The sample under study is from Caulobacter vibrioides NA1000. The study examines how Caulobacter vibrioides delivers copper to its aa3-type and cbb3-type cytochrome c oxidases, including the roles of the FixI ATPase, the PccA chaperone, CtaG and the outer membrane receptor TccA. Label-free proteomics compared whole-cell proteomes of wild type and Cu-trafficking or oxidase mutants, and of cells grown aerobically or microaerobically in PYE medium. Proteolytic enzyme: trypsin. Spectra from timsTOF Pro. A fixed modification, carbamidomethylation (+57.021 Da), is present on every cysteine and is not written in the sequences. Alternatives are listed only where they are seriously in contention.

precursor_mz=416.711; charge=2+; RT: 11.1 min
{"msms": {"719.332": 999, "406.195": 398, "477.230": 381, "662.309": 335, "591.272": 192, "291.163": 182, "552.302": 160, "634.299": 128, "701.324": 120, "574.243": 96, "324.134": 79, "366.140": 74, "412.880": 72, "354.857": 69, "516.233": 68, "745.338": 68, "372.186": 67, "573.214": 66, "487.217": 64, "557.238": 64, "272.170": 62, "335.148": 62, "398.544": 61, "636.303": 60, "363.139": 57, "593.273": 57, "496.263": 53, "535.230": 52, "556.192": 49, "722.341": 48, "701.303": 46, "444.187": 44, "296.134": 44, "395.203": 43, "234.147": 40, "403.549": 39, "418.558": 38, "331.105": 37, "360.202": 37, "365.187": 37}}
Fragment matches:
  719.332 y(8)
  406.195 y(4)
  477.230 y(5)
  662.309 y(7)
  591.272 y(6)
  291.163 y(3)
  701.324 y(8)-H2O
  574.243 y(6)-NH3
  234.147 y(2)
Candidate peptides:
#1 LGANADGSK - 0.99
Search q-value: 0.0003
Taxon: Caulobacter vibrioides
Neutral mass: 831.407 Da
Order not shown by the fragments: S8-K9